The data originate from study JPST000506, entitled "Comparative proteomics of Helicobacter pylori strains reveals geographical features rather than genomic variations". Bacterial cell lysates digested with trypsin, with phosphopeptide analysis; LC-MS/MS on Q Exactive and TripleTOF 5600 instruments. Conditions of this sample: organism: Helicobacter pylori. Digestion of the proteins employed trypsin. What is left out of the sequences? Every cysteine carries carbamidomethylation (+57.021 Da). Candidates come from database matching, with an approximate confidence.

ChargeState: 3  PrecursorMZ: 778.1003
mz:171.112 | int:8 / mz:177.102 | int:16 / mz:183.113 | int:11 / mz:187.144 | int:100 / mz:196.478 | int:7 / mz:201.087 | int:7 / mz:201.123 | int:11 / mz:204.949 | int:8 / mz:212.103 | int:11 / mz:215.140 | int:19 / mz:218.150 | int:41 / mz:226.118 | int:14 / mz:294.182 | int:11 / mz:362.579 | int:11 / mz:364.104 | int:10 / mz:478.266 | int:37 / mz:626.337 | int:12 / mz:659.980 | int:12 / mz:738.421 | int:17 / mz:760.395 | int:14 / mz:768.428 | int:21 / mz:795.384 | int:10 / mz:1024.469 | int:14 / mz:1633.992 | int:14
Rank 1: GGPTKVDILLDKDEIIFPYAK
Assignment confidence: 90%
Alternatives: none found
Formula: C109H174N24O32
Theoretical neutral mass: 2331.2726 Da
Precursor error: +2.8 ppm
Bonds covered: 5 of 20
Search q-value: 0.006
Order not shown by the fragments: G1-P3, T4-I8, L9-I15, I16-F17, P18-Y19, A20-K21
Fragment annotation: 218.15 -> y2; 478.27 -> y4; 738.42 -> y6; 212.10 -> b3; 768.43 -> b8; 201.12 -> y2-NH3